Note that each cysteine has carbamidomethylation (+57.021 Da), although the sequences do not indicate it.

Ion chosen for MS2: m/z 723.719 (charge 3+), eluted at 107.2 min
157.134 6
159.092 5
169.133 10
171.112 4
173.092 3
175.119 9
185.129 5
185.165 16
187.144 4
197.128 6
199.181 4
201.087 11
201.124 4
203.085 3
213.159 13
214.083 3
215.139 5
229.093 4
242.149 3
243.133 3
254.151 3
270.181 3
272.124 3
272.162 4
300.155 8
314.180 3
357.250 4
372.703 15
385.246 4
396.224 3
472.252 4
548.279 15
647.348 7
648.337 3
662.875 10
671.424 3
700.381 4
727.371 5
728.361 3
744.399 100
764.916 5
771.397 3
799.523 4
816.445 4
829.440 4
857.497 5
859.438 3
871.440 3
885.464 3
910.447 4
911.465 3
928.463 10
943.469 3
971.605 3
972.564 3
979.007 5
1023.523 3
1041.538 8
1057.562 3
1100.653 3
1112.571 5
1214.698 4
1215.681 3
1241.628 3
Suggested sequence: LTGLIEDEGLAEAIPVTNGTR
Match probability: 99%
Share of listed intensity explained: 63% | Bonds covered: 12 of 20 | Organism: Ruegeria pomeroyi | Residues the ladder does not order: L1-T2, I5-E8, A13-I14, T17-T20
Marked peaks: 744.399 y7, 372.703 y7 2+, 548.279 y5, 201.087 int. AE, 928.463 b9, 175.119 y1, 1041.538 b10, 300.155 int. EGL, 647.348 y6, 197.128 b2-H2O, 157.134 int. LA-CO, 185.129 int. LA, 727.371 y7-NH3, 215.139 b2, 201.124 int. VT, 385.246 b4, 272.162 b3, 910.447 b9-H2O, 171.112 int. GL, 357.250 a4, 187.144 a2, 272.124 int. AEA, 254.151 b3-H2O, 242.149 int. GLA, 243.133 int. IE, 871.440 b8, 1057.562 y10, 173.092 int. AE-CO, 1241.628 b12

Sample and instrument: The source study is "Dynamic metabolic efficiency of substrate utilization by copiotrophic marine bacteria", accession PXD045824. Species in the dataset: Alteromonas macleodii and Ruegeria pomeroyi DSS-3. Sample conditions: strain: DSS-3; material: cells; medium: glucose + acetate. The protease used was trypsin. Instrument: Orbitrap Fusion.